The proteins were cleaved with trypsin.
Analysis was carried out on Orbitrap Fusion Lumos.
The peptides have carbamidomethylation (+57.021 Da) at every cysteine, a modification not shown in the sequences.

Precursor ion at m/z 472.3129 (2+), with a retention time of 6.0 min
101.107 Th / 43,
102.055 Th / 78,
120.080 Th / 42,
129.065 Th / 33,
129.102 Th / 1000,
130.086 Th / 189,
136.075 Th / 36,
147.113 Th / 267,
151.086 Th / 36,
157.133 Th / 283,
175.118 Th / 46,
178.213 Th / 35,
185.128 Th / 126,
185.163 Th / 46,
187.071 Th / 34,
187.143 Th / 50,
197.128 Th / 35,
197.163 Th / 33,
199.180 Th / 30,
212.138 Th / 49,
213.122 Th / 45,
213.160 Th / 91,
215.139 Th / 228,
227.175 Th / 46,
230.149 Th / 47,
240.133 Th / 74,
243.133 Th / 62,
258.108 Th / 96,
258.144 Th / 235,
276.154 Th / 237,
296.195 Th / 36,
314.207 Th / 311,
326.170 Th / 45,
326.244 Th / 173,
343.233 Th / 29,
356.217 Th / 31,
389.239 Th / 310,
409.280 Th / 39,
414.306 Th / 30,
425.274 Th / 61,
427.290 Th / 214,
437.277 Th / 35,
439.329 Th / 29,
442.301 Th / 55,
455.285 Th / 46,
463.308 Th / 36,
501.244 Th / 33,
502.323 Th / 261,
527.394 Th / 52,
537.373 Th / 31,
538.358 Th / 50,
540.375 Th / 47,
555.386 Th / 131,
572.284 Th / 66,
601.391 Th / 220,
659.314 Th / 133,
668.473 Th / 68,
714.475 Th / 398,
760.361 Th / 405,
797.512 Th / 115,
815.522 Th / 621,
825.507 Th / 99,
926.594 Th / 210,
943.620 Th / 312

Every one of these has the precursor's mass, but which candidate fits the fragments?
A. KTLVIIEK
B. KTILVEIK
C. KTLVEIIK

Answer: A

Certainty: very strong, 99%
Explained peaks: 101.107 (a1), 102.055 (imm. E), 129.102 (y1-H2O), 130.086 (y1-NH3), 147.113 (y1), 185.163 (LV-CO internal), 187.143 (TL-CO internal), 197.128 (TL-H2O internal), 199.180 (II-CO internal), 212.138 (b2-H2O), 213.122 (b2-NH3), 213.160 (LV internal), 215.139 (TL internal), 227.175 (II internal), 230.149 (b2), 243.133 (IE internal), 258.144 (y2-H2O), 276.154 (y2), 296.195 (TLV-H2O internal), 314.207 (TLV internal), 326.244 (LVI internal), 343.233 (b3), 356.217 (IIE internal), 389.239 (y3), 414.306 (a4), 425.274 (b4-NH3), 427.290 (TLVI internal), 439.329 (LVII internal), 442.301 (b4), 455.285 (VIIE internal), 463.308 (precursor-H2O^2+), 502.323 (y4), 527.394 (a5), 537.373 (b5-H2O), 538.358 (b5-NH3), 555.386 (b5), 601.391 (y5), 668.473 (b6), 714.475 (y6), 797.512 (b7), 815.522 (y7), 943.620 (precursor)